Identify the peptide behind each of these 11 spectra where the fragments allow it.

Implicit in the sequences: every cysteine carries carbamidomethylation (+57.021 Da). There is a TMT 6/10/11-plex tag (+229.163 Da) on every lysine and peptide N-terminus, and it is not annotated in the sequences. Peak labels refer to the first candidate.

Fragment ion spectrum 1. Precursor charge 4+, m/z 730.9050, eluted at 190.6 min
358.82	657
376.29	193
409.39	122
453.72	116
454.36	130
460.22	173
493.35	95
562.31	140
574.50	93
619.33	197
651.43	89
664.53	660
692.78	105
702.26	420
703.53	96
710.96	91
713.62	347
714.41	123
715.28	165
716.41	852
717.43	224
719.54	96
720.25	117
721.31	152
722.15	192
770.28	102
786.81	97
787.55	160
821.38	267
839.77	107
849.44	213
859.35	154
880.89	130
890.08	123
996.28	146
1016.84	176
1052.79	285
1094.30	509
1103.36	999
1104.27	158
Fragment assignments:
  358.82 y4++
  376.29 y1+
  409.39 y5++
  460.22 b2+
  562.31 y2+
  619.33 y3+
  664.53 b13+++
  702.26 b14+++
  713.62 y11-H2O++
  716.41 y4+
  717.43 y4+ iso1
  720.25 y15+++
  821.38 y17+++
  839.77 b10++
  849.44 b18+++
  890.08 b11++
  996.28 b13++
  1052.79 b14++
  1094.30 b15-H2O++
  1103.36 b15++
Possible identities:
1) DDFRKELDSITPDITPGWK, probability 0.98
Monoisotopic mass: 2919.5951 Da; Share of listed intensity explained: 73%

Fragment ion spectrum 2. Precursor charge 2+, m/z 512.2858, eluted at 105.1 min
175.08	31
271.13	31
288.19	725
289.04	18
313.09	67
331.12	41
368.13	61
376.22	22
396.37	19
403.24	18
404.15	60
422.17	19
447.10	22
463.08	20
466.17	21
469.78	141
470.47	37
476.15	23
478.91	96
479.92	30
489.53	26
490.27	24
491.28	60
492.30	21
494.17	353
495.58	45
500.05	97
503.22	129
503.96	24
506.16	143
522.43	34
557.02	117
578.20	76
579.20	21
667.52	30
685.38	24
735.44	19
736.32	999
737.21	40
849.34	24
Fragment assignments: none made
Possible identities: no confident match

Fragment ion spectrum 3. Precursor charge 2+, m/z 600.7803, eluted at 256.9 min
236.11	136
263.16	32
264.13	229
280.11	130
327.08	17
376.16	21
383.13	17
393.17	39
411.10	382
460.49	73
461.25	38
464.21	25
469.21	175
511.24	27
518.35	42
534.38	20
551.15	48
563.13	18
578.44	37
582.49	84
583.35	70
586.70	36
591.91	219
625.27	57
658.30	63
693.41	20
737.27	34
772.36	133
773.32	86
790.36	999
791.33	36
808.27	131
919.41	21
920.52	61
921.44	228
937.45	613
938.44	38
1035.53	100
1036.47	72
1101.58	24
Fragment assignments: none made
Possible identities: no peptide assigned

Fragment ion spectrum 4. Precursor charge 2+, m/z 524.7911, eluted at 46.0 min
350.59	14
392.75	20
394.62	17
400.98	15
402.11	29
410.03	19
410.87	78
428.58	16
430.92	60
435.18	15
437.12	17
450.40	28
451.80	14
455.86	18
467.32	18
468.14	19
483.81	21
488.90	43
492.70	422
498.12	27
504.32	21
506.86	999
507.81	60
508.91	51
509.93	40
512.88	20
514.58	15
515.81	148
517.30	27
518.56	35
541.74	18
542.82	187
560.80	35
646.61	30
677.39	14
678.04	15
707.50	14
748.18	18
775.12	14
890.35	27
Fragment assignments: none made
Possible identities: unidentified

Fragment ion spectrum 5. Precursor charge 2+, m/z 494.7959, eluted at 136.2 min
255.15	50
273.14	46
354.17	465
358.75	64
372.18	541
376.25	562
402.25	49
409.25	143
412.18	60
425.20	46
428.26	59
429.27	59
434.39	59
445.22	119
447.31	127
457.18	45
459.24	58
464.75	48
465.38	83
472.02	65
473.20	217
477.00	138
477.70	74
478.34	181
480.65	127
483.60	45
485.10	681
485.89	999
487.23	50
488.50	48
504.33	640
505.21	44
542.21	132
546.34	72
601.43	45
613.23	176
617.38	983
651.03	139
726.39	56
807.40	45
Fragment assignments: none made
Possible identities: unknown

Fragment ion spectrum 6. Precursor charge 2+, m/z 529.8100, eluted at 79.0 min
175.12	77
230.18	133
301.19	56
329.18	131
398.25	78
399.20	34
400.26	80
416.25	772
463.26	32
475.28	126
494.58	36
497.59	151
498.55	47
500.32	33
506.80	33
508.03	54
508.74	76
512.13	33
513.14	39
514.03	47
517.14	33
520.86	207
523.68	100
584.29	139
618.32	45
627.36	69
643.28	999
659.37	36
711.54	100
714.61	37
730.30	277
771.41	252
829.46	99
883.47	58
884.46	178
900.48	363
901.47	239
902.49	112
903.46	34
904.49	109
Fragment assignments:
  175.12 y1+
  301.19 a1+
  329.18 b1+
  398.25 y3-H2O+
  400.26 b2+
  416.25 y3+
  500.32 a3+
  520.86 parent-H2O++
  643.28 b4+
  659.37 y5+
  730.30 y6+
  771.41 b5+
  884.46 b6+
Possible identities:
1) VAQDQLR, probability 0.70

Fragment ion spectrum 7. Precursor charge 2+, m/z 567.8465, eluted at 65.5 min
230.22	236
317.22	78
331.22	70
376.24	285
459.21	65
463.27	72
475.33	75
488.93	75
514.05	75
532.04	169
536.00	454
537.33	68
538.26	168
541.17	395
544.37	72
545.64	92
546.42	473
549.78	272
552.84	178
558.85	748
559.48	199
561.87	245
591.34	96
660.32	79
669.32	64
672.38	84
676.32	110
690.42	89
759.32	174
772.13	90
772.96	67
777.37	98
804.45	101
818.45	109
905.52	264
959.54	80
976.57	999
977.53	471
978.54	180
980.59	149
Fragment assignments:
  331.22 b1+
  376.24 y1+
  459.21 b2+
  475.33 y2+
  558.85 parent-H2O++
  660.32 b5+
  676.32 y5+
  759.32 b6+
  804.45 y6+
Possible identities:
1) TQGSGVK, probability 0.65

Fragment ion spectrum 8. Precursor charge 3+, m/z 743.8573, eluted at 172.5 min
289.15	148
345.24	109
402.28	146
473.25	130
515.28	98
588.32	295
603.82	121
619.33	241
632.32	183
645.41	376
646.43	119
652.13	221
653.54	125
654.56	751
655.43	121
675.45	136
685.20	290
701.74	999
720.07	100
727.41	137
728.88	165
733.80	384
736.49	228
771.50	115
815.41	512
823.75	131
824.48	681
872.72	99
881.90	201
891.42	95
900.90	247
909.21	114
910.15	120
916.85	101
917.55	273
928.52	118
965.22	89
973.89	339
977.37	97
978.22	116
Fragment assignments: none made
Possible identities: unidentified

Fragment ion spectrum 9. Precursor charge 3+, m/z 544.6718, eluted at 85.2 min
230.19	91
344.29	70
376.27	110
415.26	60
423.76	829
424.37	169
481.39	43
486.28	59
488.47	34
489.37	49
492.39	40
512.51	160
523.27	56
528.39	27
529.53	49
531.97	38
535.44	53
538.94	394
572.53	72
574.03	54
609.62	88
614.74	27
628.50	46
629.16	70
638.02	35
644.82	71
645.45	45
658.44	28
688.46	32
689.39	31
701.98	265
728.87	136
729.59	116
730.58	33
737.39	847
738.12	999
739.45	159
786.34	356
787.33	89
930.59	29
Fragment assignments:
  344.29 b1+
  376.27 y1+
  415.26 b2+
  423.76 y3++
  481.39 y4++
  486.28 b3+
  489.37 y2+
  572.53 b7++
  574.03 y6++
  609.62 y7++
  644.82 y8++
  786.34 b6+
  787.33 b6+ iso1
Possible identities:
1) NAAANDKLK, probability 0.95
Monoisotopic mass: 1630.9975 Da; Share of listed intensity explained: 33%

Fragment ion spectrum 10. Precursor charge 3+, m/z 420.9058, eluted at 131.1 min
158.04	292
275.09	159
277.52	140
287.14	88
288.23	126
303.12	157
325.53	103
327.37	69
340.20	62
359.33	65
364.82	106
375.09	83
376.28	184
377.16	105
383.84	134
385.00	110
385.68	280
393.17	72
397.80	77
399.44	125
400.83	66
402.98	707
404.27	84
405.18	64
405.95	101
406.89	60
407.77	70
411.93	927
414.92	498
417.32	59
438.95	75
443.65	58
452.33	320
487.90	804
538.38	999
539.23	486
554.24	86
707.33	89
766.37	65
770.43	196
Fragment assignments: none made
Possible identities: not identified

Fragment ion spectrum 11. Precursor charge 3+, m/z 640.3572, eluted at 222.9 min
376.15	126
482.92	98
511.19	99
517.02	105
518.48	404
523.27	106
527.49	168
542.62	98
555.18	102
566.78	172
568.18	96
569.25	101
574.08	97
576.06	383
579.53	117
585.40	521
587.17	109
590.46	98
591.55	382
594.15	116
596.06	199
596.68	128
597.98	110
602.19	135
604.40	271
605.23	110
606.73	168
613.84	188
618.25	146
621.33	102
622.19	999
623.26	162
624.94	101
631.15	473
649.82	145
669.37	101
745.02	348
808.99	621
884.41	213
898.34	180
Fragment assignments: none made
Possible identities: unidentified

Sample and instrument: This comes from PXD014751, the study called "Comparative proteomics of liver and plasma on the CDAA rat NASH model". The analysed material came from Rattus norvegicus. Proteolytic enzyme: trypsin. Fragmentation by CID; spectra measured on Orbitrap Fusion Lumos. Low-resolution MS/MS; allow 0.5 m/z on fragment masses.